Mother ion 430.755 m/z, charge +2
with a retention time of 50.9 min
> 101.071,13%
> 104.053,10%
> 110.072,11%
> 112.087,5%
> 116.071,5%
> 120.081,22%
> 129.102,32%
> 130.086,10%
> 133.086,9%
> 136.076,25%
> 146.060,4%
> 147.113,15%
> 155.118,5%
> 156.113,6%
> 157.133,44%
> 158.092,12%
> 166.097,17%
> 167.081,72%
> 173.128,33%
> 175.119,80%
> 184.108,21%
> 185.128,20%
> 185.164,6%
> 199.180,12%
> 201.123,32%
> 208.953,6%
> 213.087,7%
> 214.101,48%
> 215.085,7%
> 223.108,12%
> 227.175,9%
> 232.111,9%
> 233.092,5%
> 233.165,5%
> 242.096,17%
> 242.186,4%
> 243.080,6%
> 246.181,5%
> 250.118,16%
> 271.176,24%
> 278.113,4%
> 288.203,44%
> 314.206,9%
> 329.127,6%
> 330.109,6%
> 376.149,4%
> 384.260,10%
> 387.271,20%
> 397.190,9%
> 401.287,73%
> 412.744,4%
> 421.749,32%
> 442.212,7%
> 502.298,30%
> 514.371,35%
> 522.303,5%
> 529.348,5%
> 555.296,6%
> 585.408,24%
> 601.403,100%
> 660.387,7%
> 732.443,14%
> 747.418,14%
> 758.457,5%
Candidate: QMSLLLR (confidence 90%); alternatively ISMLQLR (confidence 5%)
The fragments do not clearly separate these candidates.
Elemental formula: C37H69N11O10S
Explained intensity: 52%
Bond coverage: 6 of 6
Residues the ladder does not order: none
Peak assignments, taking the likeliest candidate: 601.403 is y5 | 175.119 is y1 | 401.287 is y3 | 288.203 is y2 | 514.371 is y4 | 173.128 is int. SL-CO | 201.123 is int. SL | 421.749 is p-H2O^2 | 271.176 is y2-NH3 | 242.096 is b2-H2O | 732.443 is y6 | 101.071 is a1 | 199.180 is int. LL-CO | 158.092 is y1-NH3 | 104.053 is imm(M) | 384.260 is y3-NH3 | 227.175 is int. LL | 314.206 is int. SLL | 232.111 is a2 | 442.212 is b4-H2O | 330.109 is b3-NH3 | 329.127 is b3-H2O | 555.296 is b5-H2O | 243.080 is b2-NH3 | 112.087 is imm(R-NH3)

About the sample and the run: Source species: Drosophila melanogaster. Proteolysis was carried out with trypsin. The instrument in this experiment was Q Exactive; ions were fragmented by HCD.